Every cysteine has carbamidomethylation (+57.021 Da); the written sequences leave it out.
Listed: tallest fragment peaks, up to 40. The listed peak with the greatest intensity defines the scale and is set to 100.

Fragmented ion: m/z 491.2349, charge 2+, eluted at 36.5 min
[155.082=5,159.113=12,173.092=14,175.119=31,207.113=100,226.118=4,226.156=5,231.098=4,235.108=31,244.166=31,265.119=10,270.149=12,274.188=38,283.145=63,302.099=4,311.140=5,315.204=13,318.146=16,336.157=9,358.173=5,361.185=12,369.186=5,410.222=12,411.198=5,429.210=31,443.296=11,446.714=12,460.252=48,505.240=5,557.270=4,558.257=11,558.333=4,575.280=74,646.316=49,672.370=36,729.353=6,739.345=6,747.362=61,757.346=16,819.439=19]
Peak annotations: y1 175.12 | y2 274.19 | y4 460.25 | y5 575.28 | y6 646.32 | y7 747.36 | b2 235.11 | b3 336.16 | y5-H2O 557.27 | y5-NH3 558.26 | y7-H2O 729.35 | y8-H2O 2+ 446.71 | b3-H2O 318.15 | a2 207.11 | internal TA-H2O 155.08 | internal TA 173.09 | internal YT 265.12 | internal N(+0.98)GE 302.10
Leading candidate: AYTAN(+0.98)GEVR [firm, 99%]
Mods: deamidation on N5 | Theoretical neutral mass: 980.4563 Da | Bond coverage: 6 of 8 | From protein: Peptidase A2 domain-containing protein (SPO2449, Q5LQN9)

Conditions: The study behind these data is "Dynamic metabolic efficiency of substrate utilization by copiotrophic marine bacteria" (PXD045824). Species listed for the study: Alteromonas macleodii and Ruegeria pomeroyi DSS-3. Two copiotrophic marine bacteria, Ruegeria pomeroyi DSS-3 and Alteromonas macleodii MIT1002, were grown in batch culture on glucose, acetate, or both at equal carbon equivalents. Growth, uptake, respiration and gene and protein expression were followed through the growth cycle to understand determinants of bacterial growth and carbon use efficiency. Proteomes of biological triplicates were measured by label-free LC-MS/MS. Sample conditions: strain: DSS-3; material: cells; medium: acetate. The enzyme used for digestion was trypsin. The instrument was Orbitrap Fusion.